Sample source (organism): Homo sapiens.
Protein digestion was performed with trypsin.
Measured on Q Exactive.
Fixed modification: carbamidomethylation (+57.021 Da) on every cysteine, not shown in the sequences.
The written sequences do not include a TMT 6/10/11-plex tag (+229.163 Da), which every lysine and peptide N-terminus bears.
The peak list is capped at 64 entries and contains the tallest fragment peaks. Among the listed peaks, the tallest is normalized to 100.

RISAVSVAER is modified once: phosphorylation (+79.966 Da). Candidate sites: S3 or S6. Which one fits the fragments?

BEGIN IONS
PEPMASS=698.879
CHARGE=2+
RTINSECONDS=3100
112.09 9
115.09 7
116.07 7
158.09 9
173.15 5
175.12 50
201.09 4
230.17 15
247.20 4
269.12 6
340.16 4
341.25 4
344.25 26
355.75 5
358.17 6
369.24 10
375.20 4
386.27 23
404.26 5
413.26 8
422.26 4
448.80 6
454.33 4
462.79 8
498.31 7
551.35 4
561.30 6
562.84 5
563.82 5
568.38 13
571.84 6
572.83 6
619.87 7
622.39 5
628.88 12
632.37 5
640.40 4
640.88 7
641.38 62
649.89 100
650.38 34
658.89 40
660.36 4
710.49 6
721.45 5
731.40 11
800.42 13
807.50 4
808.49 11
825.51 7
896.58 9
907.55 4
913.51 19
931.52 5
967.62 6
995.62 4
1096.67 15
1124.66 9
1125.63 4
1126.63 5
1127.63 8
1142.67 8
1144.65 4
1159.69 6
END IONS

Modification at S3 explains y5 at 561.30, y6 at 660.36 and y7 at 731.40; modification at S6 does not. Position of the modification: S3. Written out: RIS(ph)AVSVAER.

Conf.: almost certain
Peak annotations: 175.12 is y1, 375.20 is y3, 561.30 is y5, 660.36 is y6, 731.40 is y7, 386.27 is b1, 158.09 is y1-NH3, 358.17 is y3-NH3, 800.42 is y8-H3PO4, 913.51 is y9-H3PO4, 568.38 is b3-H3PO4, 825.51 is b6-H3PO4, 413.26 is b6-H3PO4++, 462.79 is b7-H3PO4++, 995.62 is b8-H3PO4, 498.31 is b8-H3PO4++, 1124.66 is b9-H3PO4, 562.84 is b9-H3PO4++, 649.89 is precursor-H3PO4++, 201.09 is internal AE, 112.09 is Imm-R-NH3, 230.17 is tag ion